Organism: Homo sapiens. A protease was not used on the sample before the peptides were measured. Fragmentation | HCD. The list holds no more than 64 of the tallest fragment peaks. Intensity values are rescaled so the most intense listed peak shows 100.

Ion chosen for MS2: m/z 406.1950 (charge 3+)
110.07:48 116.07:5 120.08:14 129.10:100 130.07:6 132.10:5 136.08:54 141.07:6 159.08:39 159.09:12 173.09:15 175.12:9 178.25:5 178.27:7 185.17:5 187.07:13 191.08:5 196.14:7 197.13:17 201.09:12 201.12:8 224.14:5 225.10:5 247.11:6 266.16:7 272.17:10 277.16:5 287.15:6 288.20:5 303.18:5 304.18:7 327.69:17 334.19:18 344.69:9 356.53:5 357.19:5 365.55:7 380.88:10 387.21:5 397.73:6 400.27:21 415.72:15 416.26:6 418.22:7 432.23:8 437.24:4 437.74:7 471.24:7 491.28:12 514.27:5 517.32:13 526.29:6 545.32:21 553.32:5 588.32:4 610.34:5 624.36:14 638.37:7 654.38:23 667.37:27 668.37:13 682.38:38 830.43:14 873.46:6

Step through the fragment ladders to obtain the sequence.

Neutral mass 1215.563 Da (precursor m/z 406.1950, 3+).

Stepping through the y ions from the C-terminus, beginning from water plus a proton (19.018):
y1 132.10: +113.08 = L/I
y2 288.20: +156.10 = R
y3 416.26: +128.06 = Q
y4 553.32: +137.06 = H
y5 610.34: +57.02 = G
y6 667.37: +57.03 = G
y7 830.43: +163.06 = Y
Delta (MH+ - last y): 386.14 = an unresolved gap

That gives {386.14}YGGHQRL; these steps do not settle the rest. L is written for L/I.

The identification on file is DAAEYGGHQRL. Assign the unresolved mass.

- DAAE: calculated 386.144, observed 386.14
The whole peptide comes to 1215.563 Da, against 1215.563 measured.

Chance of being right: 99%
Ion assignments:
136.08: imm. Y
110.07: imm. H
159.08: a2
667.37: y6
334.19: y6^2
415.72: y7^2
830.43: y7
187.07: b2
471.24: y8-H2O^2
416.26: y3
553.32: y4
277.16: y4^2
132.10: y1
610.34: y5
288.20: y2